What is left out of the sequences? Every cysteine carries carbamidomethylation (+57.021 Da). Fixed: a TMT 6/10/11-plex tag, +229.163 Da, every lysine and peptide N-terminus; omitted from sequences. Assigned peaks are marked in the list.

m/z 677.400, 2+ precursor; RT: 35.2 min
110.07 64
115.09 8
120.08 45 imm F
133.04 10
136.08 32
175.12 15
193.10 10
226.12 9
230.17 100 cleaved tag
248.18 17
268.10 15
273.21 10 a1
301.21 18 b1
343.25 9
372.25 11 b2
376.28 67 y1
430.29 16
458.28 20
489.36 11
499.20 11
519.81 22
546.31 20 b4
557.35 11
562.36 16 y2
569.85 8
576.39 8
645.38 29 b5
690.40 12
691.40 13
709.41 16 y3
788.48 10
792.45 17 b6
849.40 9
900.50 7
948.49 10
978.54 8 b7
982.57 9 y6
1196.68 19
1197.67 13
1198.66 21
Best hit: AASSVFWK
Certainty: confident, 99%
Elemental formula: C59[13C]8H102N12[15N]2O15
Calculated mass: 1352.7858 Da
Cleavages seen: 6 of 7
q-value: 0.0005
Source protein: Divergent protein kinase domain 1C (DIPK1C, Q0P6D2)
Residues: 395-402
Species: Homo sapiens

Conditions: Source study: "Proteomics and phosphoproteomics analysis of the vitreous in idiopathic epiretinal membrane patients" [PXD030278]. Source organism: Homo sapiens. The sample: material: vitreous humor. The protease here was trypsin. Instrument = Orbitrap Exploris 480; fragmentation = HCD.